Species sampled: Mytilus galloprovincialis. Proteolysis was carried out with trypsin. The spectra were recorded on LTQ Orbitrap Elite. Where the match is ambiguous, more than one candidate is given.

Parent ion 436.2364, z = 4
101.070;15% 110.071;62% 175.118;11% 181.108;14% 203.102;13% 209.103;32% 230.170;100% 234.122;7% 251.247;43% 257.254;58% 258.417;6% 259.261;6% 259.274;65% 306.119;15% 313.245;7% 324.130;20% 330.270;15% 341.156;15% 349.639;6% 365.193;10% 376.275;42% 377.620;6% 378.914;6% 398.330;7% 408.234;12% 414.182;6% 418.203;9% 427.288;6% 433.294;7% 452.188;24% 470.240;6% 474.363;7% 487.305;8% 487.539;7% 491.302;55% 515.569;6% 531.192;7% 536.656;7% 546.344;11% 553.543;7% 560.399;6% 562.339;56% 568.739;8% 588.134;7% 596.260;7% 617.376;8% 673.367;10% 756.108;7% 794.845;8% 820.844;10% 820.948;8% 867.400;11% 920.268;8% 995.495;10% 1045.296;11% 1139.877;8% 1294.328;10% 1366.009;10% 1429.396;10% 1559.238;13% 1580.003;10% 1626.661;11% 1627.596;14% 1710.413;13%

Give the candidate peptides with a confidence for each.
HADQNK[+229.1629]EQADK[+229.1629] - 99%

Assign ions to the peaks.
101.070	imm. Q
110.071	imm. H
181.108	a2
209.103	b2
230.170	cleaved tag
306.119	b3-H2O
324.130	b3
376.275	y1
452.188	b4
491.302	y2
562.339	y3
673.367	y4-NH3

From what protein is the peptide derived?
Myosin heavy chain (MGAL_10B062845, A0A8B6EPW8), residues 1389 to 1399 (other genes whose proteins hold it: 1).

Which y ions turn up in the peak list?
y1, y2 and y3.